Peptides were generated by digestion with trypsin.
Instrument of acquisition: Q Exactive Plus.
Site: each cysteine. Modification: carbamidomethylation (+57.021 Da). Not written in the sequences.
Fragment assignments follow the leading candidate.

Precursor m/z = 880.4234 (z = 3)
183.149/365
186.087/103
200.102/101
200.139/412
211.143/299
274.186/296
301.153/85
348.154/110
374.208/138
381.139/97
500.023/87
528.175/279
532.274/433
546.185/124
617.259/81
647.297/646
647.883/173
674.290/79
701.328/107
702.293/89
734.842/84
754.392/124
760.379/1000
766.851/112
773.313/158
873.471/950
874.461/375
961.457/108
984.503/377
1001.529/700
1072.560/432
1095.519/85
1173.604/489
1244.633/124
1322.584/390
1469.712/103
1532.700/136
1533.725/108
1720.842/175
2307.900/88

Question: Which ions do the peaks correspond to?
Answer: 186.087 is b2, 200.102 is AQ internal, 274.186 is y2, 348.154 is PYS internal, 532.274 is y4, 546.185 is b5-NH3, 647.297 is y5, 760.379 is y6, 773.313 is b7-H2O, 873.471 is y7, 984.503 is y8-NH3, 1001.529 is y8, 1072.560 is y9, 1173.604 is y10, 1244.633 is y11, 1720.842 is y15

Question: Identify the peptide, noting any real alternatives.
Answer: QGETM(+15.99)VEKPYSEATAQLIDEEVR
Match probability: 99%

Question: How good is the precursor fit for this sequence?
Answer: Expected m/z 880.4217; deviation +1.9 ppm.